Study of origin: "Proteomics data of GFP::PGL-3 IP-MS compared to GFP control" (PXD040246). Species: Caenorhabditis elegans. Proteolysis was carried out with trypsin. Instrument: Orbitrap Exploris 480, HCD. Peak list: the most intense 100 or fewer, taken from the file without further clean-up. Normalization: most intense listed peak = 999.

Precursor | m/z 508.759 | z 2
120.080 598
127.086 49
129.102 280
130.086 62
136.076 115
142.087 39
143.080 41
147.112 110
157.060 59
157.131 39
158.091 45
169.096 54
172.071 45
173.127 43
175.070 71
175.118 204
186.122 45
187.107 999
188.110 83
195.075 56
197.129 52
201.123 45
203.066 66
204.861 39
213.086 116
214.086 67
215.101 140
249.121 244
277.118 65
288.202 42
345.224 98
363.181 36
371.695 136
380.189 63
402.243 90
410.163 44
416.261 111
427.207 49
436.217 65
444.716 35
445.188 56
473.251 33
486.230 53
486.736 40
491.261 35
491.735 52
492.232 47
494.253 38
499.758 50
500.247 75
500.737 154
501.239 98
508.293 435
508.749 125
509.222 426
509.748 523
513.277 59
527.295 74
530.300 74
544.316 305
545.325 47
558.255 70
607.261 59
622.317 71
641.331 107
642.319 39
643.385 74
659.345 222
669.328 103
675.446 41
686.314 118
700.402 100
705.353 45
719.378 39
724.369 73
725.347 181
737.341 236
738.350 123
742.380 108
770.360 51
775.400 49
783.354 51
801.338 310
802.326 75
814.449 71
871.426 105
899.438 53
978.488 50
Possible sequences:
- SDNGVQAGLR [99%]
Formula: C40H69N15O16
Calculated mass: 1015.5047 Da
Bonds covered: 8 of 9
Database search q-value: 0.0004
Protein: Deoxyribonuclease TATDN1 (crn-2, G5EG18)
Protein positions: 188-197
Measured neutral mass: 1015.503 Da
Peak annotations: 158.09: y1-NH3+; 175.07: a2+; 175.12: y1+; 203.07: b2+; 288.20: y2+; 345.22: y3+; 416.26: y4+; 499.76: p-H2O++; 500.25: p-NH3++; 527.30: y5-NH3+; 544.32: y5+; 545.33: y5+ iso1; 643.39: y6+; 700.40: y7+; 814.45: y8+